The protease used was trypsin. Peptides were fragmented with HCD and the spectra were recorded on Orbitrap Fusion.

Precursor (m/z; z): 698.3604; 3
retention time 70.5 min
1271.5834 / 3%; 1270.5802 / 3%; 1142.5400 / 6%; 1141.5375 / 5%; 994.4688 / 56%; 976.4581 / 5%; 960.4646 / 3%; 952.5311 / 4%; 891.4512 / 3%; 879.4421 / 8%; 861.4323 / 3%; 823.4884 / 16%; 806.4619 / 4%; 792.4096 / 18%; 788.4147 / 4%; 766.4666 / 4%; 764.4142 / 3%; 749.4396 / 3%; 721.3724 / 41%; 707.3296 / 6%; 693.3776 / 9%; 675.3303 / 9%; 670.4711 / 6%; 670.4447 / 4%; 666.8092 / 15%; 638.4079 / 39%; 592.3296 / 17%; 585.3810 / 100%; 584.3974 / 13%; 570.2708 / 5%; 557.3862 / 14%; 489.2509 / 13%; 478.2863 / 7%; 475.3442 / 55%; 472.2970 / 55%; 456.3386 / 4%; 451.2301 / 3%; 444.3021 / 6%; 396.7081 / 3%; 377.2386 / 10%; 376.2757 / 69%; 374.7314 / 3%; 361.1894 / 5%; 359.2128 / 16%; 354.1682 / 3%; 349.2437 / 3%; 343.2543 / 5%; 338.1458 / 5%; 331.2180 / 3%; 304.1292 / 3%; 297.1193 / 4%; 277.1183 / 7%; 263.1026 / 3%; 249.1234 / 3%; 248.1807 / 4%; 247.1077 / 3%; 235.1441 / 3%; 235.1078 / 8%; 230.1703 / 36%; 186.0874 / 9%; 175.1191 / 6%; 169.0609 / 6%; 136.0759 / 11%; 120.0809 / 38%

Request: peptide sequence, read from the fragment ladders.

Precursor neutral mass is 2092.059 Da (m/z 698.3604, charge state 3+).

From the C-terminus, the y series, with water plus one proton (19.018) as its origin:
y1 376.2757: +357.2579 = K(+229.16)
y2 475.3442: +99.0685 = V
y3 638.4079: +163.0637 = Y
y4 766.4666: +128.0587 = Q
y5 823.4884: +57.0218 = G
y6 952.5311: +129.0427 = E
Delta mass, final y ion to intact peptide (MH+): 1140.54 = an open gap

b series, N-terminal residue first, counted from a proton (1.007):
b1 377.2386: +376.2313 = F with the terminal +229.16
b2 478.2863: +101.0477 = T
b3 592.3296: +114.0433 = N
b4 721.3724: +129.0428 = E
b5 792.4096: +71.0372 = A
b6 879.4421: +87.0325 = S
b7 994.4688: +115.0267 = D
b8 1141.5375: +147.0687 = F
b9 1270.5802: +129.0427 = E

It matches (tmt)-FTNEASDFEGQYVK(tmt), which is 2092.052 Da by calculation.

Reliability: high
Identified fragments: {"y1": 376.2757, "y2": 475.3442, "y3": 638.4079, "y4": 766.4666, "y5": 823.4884, "y6": 952.5311, "b1": 377.2386, "b2": 478.2863, "b3": 592.3296, "b4": 721.3724, "b5": 792.4096, "b6": 879.4421, "b7": 994.4688, "b8": 1141.5375, "b9": 1270.5802, "y4-NH3": 749.4396, "y5-NH3": 806.4619, "b6-H2O": 861.4323, "b7-H2O": 976.4581, "a1": 349.2437, "a4": 693.3776, "a5": 764.4142, "internal GQ": 186.0874, "internal DF-CO": 235.1078, "internal FE-CO": 249.1234, "internal DF": 263.1026, "internal FE": 277.1183, "imm F": 120.0809, "imm Y": 136.0759, "cleaved tag": 230.1703, "b8 iso1": 1142.5400, "b9 iso1": 1271.5834}